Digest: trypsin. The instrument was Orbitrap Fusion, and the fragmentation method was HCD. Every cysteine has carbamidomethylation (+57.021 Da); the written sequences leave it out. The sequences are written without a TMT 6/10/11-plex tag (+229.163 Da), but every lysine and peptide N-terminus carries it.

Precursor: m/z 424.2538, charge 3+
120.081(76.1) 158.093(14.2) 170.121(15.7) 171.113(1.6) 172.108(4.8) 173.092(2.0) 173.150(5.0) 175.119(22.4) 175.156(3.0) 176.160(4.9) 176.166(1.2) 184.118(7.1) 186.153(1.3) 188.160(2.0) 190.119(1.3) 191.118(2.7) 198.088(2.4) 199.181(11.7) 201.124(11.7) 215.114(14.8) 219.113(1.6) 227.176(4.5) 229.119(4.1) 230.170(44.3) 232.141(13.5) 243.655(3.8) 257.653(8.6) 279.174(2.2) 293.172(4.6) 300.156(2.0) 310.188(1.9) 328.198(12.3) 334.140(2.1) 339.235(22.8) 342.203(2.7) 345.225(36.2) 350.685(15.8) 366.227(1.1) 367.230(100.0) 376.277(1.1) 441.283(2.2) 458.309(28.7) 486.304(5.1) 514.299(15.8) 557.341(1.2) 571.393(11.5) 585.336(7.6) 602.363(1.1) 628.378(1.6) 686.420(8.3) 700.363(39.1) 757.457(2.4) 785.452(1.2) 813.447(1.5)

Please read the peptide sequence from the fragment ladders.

A precursor at m/z 424.2538 with charge 3+ means a neutral mass of 1269.740 Da.

y ions in order from the C-terminus, measured from water plus a proton (19.018):
y1 175.119: +156.101 = R
y2 232.141: +57.022 = G
y3 345.225: +113.084 = L/I
y4 458.309: +113.084 = L/I
y5 571.393: +113.084 = L/I
y6 686.420: +115.027 = D
y7 757.457: +71.037 = A
Remainder from the last y ion to MH+: 513.29 = tentatively F + H, after taking off the terminal +229.16, order unknown

The b ladder begins at 1.007 (a proton) and is read from the N-terminus:
b1 367.230: +366.223 = H with the terminal +229.16
b2 514.299: +147.069 = F
b3 585.336: +71.037 = A
b4 700.363: +115.027 = D
b5 813.447: +113.084 = L/I

The peptide assignment is HFADIILGR, for which the calculated mass is 1269.740 Da. The steps do not tell L from I, so the letters chosen there are not shown by the ladders.

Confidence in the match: near certain
Fragment matches: y1 = 175.119, y2 = 232.141, y3 = 345.225, y4 = 458.309, y5 = 571.393, y6 = 686.420, y7 = 757.457, b1 = 367.230, b1^2 = 184.118, b2 = 514.299, b2^2 = 257.653, b3 = 585.336, b3^2 = 293.172, b4 = 700.363, b4^2 = 350.685, b5 = 813.447, y1-NH3 = 158.093, y2-NH3 = 215.114, y3-NH3 = 328.198, y4-NH3 = 441.283, a1 = 339.235, a2 = 486.304, a3 = 557.341, a5 = 785.452, int(LG) = 171.113, int(FA-CO) = 191.118, int(II-CO) = 199.181, int(DI-CO) = 201.124, int(FA) = 219.113, int(II) = 227.176, int(DI) = 229.119, int(ADI) = 300.156, int(FAD) = 334.140, int(DII) = 342.203, Imm-F = 120.081, whole tag = 230.170